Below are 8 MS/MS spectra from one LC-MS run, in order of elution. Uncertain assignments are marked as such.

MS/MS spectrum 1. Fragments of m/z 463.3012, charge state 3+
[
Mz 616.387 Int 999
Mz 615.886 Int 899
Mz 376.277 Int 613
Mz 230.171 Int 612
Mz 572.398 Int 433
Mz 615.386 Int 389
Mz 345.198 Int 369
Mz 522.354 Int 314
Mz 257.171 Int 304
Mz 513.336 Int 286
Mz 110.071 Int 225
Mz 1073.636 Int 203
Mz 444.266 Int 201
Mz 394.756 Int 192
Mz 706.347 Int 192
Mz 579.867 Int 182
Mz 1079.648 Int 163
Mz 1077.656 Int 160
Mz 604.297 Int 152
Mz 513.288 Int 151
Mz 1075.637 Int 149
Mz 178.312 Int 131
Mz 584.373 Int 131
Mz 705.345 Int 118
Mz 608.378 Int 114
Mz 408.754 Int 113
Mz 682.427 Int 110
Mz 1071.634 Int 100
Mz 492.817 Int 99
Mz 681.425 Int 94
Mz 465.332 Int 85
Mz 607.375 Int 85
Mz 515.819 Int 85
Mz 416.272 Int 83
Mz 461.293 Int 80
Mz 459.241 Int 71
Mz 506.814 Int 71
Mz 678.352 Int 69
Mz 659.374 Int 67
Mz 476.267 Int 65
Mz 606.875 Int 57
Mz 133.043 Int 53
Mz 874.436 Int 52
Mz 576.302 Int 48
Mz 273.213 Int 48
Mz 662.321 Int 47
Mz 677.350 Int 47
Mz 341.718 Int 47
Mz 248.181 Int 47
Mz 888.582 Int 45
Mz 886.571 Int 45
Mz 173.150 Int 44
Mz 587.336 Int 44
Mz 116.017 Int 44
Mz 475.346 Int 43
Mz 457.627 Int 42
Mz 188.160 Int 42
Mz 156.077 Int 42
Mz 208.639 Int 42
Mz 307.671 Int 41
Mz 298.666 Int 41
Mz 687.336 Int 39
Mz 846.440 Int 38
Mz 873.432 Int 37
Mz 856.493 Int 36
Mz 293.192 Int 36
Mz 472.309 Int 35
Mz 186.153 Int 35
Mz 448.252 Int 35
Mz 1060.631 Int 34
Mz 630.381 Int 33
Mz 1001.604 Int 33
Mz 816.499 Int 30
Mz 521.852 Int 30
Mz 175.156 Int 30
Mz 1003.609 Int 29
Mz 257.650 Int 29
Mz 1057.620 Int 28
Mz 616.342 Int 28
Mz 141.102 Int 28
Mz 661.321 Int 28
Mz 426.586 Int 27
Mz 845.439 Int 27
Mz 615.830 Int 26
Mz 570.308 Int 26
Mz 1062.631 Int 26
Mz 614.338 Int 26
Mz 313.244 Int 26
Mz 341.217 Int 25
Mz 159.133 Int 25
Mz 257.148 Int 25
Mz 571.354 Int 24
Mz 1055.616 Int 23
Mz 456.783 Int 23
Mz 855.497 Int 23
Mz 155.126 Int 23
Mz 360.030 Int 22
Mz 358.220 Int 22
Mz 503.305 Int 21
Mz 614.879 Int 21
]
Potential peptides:
  [+42.0106]-M[+15.9949]RLK[+229.1629]PVK[+229.1629] [very low]
Matched peaks: cleaved tag at 230.17, y_1 at 376.28, b_4^2+ at 408.75, precursor-NH3^3+ at 457.63, b_3 at 459.24, y_4^2+ at 465.33, y_2 at 475.35, b_6^2+ at 506.81, y_3 at 572.40, b_4 at 816.50
Likely interfering peptide: [+229.1629]-DVC[+57.0215]TPAHK[+229.1629] [z=3] - b_2 at 444.27, y_2 at 513.34, y_3 at 584.37, b_3 at 604.30, y_4 at 681.43, b_4 at 705.35, b_6 at 873.43

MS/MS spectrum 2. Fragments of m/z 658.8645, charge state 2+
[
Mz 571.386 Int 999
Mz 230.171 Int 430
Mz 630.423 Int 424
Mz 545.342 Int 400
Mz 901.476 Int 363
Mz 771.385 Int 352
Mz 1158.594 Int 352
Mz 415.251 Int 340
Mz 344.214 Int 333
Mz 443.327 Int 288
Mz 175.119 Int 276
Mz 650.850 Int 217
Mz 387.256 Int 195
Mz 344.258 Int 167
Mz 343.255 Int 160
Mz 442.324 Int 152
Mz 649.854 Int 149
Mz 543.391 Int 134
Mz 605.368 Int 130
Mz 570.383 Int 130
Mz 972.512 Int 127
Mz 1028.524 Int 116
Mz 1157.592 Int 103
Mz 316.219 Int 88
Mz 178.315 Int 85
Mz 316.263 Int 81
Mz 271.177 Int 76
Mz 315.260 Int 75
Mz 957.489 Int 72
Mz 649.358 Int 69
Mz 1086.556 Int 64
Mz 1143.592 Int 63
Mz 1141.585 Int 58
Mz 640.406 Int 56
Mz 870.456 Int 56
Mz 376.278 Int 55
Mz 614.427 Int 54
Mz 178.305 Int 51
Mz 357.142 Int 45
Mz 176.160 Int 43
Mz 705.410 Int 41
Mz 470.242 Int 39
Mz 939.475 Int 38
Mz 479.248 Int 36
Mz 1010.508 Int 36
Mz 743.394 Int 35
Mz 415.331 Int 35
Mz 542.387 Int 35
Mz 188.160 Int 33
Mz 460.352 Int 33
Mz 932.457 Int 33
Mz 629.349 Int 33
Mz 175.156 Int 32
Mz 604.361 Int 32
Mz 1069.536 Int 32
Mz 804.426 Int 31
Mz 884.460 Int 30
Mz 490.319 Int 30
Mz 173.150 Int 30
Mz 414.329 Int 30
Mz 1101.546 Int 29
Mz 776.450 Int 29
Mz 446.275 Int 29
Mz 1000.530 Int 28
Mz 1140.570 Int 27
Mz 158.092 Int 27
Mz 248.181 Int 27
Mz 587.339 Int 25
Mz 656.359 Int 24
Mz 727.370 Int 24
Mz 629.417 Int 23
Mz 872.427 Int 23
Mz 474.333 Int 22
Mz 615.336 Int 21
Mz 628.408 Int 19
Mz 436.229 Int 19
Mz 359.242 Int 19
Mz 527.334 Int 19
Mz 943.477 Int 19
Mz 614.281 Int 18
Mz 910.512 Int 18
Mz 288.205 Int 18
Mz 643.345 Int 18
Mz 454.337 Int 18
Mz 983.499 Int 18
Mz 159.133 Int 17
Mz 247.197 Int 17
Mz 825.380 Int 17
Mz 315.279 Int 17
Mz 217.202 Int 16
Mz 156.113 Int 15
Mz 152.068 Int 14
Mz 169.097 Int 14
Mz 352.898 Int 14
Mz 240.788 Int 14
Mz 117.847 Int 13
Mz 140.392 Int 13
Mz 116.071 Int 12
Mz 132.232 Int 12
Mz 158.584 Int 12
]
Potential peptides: not identified
Several fragments fit a peptide of similar m/z: [+229.1629]-NAPGSDVSAIR [z=2] - y_1 at 175.12, y_2 at 288.21, y_3 at 359.24, b_2 at 415.25, y_4 at 446.28, y_5 at 545.34, b_5 at 656.36, b_6 at 771.39, y_8 at 804.43, b_7 at 870.46, y_9 at 901.48, b_8 at 957.49, y_10 at 972.51, b_9 at 1028.52

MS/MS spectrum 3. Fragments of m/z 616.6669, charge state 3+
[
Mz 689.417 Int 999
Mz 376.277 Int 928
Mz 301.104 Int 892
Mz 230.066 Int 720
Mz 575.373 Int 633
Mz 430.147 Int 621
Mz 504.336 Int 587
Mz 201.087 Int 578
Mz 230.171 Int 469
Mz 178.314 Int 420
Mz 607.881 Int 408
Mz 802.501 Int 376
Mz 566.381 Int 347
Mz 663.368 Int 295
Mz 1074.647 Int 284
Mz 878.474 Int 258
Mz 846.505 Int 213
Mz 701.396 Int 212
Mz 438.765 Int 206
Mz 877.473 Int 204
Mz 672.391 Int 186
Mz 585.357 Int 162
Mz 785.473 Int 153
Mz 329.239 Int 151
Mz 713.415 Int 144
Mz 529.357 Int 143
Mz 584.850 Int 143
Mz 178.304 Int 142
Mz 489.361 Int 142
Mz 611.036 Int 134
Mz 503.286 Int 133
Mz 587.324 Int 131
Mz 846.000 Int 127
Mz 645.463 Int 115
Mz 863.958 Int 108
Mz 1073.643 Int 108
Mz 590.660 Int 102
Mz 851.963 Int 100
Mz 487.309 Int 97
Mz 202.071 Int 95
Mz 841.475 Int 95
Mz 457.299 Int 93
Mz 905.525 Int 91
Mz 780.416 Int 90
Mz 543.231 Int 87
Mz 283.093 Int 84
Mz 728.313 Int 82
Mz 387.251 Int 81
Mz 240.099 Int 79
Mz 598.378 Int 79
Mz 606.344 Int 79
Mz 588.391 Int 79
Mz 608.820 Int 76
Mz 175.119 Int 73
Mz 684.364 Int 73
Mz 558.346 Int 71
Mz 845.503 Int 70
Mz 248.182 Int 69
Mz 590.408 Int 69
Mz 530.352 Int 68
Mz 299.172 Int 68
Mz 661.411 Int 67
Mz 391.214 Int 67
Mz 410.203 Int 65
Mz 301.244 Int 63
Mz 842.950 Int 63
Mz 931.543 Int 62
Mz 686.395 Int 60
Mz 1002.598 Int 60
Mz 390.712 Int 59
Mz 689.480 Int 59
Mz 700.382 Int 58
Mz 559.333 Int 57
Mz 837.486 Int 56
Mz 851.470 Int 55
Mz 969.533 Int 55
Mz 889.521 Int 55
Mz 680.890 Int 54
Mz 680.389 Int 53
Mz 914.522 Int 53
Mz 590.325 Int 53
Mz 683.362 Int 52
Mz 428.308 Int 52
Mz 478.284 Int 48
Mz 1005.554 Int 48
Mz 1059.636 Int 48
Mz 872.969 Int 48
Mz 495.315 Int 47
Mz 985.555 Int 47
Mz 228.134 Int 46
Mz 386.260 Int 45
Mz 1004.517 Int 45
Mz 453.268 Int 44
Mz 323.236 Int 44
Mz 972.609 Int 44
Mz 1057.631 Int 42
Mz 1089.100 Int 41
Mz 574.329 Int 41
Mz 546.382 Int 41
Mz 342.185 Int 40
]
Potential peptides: no reliable match

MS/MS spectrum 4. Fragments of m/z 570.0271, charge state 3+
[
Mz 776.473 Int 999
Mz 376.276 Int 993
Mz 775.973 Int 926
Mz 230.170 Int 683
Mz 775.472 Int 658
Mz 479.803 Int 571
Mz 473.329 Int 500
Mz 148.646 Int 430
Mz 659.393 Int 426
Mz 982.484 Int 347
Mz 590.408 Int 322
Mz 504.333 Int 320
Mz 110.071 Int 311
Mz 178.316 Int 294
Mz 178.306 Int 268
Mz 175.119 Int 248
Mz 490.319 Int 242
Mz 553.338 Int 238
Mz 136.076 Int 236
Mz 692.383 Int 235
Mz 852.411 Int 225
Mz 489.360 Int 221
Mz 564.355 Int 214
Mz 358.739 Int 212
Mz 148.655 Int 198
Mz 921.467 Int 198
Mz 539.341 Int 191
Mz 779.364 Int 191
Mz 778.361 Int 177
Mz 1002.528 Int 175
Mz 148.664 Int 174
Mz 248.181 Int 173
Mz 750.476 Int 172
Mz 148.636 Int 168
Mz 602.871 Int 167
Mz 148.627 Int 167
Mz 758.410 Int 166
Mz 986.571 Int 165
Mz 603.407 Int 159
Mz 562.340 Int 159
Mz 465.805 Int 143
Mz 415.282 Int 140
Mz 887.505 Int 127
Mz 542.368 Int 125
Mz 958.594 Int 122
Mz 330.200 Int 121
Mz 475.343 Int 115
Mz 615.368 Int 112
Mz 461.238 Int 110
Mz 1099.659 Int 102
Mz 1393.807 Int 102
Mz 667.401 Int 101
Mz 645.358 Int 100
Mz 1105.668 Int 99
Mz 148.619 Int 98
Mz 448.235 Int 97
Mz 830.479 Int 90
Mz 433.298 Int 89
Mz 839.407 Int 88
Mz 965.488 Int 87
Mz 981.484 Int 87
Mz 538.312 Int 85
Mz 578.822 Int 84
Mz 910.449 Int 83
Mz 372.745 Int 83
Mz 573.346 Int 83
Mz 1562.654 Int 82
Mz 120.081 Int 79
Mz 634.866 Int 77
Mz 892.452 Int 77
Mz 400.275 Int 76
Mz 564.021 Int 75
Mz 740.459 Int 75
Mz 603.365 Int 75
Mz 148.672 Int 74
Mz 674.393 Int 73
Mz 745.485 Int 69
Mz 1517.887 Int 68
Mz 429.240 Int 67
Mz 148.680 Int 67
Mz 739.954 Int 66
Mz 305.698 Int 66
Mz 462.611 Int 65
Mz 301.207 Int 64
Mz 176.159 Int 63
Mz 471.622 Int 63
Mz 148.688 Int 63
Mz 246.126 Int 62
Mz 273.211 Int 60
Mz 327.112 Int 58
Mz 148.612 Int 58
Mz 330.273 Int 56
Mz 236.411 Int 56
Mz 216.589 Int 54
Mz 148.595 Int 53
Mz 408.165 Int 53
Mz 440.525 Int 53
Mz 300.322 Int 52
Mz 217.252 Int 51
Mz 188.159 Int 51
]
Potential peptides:
  [+229.1629]-K[+229.1629]ELEFVQK[+229.1629] [medium]
  [+229.1629]-K[+229.1629]LEEFINK[+229.1629] [very low]
Another sequence also explains some of the peaks.
Matched peaks for the first candidate: imm F at 120.08, cleaved tag at 230.17, b_2^2+ at 358.74, y_1 at 376.28, b_3^2+ at 415.28, b_4^2+ at 479.80, y_2 at 504.33, b_5^2+ at 553.34, precursor-H2O^3+ at 564.02, precursor-NH3^3+ at 564.36, b_6^2+ at 602.87, y_3 at 603.41, y_4 at 750.48, b_4 at 958.59, b_5 at 1105.67

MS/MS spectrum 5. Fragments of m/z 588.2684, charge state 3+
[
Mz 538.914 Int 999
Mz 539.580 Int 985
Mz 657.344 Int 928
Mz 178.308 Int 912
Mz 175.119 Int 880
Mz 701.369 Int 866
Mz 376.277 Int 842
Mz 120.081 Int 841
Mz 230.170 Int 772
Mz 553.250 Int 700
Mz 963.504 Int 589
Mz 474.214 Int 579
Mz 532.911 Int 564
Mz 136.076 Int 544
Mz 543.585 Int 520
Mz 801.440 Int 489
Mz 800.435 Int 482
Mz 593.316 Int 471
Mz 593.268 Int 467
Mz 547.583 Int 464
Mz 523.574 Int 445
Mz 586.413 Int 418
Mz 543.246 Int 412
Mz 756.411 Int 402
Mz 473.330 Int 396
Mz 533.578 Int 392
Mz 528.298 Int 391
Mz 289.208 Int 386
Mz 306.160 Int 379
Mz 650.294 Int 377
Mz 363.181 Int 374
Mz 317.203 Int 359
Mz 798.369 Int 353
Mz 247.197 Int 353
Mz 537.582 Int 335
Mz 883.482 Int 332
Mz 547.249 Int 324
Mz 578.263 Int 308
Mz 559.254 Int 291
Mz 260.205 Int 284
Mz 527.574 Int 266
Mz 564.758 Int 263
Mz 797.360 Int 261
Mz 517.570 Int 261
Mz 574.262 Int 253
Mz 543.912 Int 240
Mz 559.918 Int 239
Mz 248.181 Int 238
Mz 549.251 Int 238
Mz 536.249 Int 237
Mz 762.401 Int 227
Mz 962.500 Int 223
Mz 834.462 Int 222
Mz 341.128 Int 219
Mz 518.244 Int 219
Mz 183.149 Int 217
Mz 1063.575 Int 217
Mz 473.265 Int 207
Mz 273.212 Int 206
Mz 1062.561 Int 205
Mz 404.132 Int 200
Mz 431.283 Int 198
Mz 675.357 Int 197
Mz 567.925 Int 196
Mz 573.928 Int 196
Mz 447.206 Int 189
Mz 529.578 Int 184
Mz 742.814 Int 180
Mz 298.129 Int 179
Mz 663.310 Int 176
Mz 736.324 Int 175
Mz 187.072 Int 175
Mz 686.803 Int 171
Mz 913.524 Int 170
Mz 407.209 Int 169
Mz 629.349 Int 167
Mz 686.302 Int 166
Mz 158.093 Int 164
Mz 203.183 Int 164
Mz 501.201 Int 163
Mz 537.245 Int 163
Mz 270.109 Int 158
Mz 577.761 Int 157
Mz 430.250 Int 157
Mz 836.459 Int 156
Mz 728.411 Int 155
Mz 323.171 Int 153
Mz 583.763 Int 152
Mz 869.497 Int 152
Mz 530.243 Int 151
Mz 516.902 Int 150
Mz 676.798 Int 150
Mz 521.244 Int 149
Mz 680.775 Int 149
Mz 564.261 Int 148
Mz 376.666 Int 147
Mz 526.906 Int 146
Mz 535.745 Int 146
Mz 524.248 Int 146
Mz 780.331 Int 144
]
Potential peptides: no peptide assigned

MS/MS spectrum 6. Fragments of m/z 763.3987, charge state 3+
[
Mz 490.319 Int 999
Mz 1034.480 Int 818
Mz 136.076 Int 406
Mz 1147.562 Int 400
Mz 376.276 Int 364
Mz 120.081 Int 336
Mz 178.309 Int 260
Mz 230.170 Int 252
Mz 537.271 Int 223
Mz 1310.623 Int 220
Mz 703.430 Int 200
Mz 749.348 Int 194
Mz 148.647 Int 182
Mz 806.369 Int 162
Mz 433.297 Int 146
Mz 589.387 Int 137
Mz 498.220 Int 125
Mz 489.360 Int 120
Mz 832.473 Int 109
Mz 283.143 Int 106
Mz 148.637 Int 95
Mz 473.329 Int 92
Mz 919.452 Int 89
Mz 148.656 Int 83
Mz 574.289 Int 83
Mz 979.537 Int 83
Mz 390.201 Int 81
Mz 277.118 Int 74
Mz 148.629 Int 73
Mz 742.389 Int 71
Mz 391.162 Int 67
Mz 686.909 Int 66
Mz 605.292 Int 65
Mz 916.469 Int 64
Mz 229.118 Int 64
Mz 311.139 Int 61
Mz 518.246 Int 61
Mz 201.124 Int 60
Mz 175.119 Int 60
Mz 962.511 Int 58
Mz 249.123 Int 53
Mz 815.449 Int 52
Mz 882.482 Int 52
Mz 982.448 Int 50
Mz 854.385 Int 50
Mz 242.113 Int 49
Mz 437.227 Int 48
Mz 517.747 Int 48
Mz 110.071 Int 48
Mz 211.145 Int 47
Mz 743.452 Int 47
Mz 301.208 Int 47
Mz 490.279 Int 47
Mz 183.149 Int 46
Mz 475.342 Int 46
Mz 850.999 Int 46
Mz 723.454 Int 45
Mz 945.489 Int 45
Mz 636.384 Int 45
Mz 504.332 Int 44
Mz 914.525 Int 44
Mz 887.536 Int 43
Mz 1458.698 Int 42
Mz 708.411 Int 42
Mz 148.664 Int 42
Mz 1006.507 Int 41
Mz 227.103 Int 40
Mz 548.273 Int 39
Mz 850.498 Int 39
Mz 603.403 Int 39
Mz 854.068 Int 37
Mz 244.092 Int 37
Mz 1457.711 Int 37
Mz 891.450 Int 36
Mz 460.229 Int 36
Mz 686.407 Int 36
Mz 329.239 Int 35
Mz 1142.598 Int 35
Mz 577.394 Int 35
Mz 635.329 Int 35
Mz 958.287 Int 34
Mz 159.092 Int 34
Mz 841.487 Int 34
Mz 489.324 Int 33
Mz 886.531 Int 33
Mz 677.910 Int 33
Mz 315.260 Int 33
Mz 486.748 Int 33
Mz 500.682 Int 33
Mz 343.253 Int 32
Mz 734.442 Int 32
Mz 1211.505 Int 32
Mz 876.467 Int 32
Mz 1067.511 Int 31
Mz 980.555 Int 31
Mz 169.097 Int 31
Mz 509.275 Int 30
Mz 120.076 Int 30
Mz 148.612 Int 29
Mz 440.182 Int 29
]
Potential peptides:
  [+229.1629]-C[+57.0215]FPNGIDIYFENVGGK[+229.1629] [high]
Formula: C99[13C]8H160N22[15N]2O29S | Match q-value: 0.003
Matched peaks: imm F at 120.08, imm Y at 136.08, cleaved tag at 230.17, y_1 at 376.28, b_1 at 390.20, int(FEN) at 391.16, y_2 at 433.30, int(YFE) at 440.18, y_7^2+ at 490.28, y_3 at 490.32, a_2 at 509.28, b_2 at 537.27, y_4 at 589.39, y_5-NH3 at 686.41, y_5 at 703.43, y_6-NH3 at 815.45, y_6 at 832.47, y_14^2+ at 876.47, y_7-NH3 at 962.51, y_7 at 979.54, y_8 at 1142.60

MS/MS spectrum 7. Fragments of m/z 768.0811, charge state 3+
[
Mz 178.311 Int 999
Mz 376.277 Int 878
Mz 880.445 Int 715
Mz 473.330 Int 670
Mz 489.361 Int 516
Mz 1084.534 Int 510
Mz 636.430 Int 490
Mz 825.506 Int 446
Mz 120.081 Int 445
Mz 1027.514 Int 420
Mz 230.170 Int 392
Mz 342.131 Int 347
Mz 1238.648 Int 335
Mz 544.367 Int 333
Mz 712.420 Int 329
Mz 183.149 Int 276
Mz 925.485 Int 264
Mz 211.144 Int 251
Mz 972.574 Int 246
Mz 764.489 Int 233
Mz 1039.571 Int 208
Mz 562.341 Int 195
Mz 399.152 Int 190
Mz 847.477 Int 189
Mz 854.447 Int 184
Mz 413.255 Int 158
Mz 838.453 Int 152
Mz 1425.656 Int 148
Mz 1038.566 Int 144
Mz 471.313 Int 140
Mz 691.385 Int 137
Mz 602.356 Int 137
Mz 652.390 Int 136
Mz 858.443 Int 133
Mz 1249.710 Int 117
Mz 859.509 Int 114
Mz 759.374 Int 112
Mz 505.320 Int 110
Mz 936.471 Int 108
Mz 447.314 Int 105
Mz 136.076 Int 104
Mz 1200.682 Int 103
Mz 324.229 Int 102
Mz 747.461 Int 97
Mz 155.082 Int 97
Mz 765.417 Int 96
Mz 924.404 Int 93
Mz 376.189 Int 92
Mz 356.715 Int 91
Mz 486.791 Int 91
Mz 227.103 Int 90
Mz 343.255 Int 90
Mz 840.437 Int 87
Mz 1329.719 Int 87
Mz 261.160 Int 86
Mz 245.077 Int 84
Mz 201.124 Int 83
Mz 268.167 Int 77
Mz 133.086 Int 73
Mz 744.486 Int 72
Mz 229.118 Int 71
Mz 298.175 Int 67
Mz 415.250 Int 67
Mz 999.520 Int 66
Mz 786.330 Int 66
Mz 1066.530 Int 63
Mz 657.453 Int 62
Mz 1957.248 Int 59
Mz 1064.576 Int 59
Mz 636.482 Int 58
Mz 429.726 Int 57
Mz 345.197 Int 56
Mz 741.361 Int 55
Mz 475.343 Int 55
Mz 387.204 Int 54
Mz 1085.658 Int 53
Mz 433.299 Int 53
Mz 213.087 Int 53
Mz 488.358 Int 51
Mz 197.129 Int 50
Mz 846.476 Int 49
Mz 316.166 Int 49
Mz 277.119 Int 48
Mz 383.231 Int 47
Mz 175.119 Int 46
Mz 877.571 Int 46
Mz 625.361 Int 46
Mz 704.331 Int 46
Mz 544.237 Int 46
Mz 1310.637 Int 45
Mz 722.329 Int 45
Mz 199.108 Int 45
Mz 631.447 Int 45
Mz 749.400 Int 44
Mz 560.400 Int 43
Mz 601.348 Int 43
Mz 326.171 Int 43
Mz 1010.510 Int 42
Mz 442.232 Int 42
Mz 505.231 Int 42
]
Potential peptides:
  [+229.1629]-LQMYDFGPEDLQFLK[+229.1629] [high]
Formula: C102[13C]8H166N20[15N]2O29S | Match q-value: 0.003
Matched peaks: imm F at 120.08, imm Y at 136.08, cleaved tag at 230.17, int(PED) at 342.13, b_1 at 343.26, y_1 at 376.28, int(GPED) at 399.15, b_2 at 471.31, y_2 at 489.36, b_3 at 602.36, y_3 at 636.43, y_4-NH3 at 747.46, y_4 at 764.49, b_4 at 765.42, y_5 at 877.57, b_5 at 880.45, a_6 at 999.52, b_6 at 1027.51, b_7-H2O at 1066.53, b_7 at 1084.53, y_8-H2O at 1200.68, b_9 at 1310.64, b_10 at 1425.66
Likely interfering peptide: [+229.1629]-NAPSIIFIDEIDSIAPK[+229.1629] [z=3] - b_2 at 415.25, y_2 at 473.33, y_3 at 544.37, y_4 at 657.45, b_5 at 712.42, y_5 at 744.49, b_6 at 825.51, y_6 at 859.51, b_7 at 972.57, b_8 at 1085.66

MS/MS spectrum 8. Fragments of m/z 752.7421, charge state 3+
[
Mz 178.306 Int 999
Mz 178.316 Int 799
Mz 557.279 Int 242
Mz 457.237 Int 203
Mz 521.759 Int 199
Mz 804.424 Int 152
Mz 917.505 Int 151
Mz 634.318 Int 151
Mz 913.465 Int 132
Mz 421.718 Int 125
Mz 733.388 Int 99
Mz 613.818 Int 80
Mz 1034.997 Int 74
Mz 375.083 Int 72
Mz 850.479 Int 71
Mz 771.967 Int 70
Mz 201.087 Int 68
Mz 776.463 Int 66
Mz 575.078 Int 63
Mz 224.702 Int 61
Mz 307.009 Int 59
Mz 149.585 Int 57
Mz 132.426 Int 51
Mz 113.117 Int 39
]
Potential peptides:
  [+229.1629]-MTPPDAAEALILAVGSDTVR [fairly high]
Formula: C95[13C]4H167N24[15N]O32S | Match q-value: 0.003
Matched peaks: y_6 at 634.32, y_7 at 733.39, y_8 at 804.42, b_7 at 913.47, y_9 at 917.51

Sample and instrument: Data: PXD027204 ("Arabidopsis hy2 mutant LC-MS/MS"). Taxon: Arabidopsis thaliana. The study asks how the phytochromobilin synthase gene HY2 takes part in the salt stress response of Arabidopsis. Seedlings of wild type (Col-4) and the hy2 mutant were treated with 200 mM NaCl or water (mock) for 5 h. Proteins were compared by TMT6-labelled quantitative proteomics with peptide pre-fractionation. Conditions of this sample: strain: Col-4; material: seedlings; genotype: wild type; medium: half-strength Murashige and Skoog, 1% sucrose, agar; fraction: 5. Proteolysis was carried out with trypsin. Peptides were fragmented with HCD and the spectra were recorded on Orbitrap Fusion Lumos.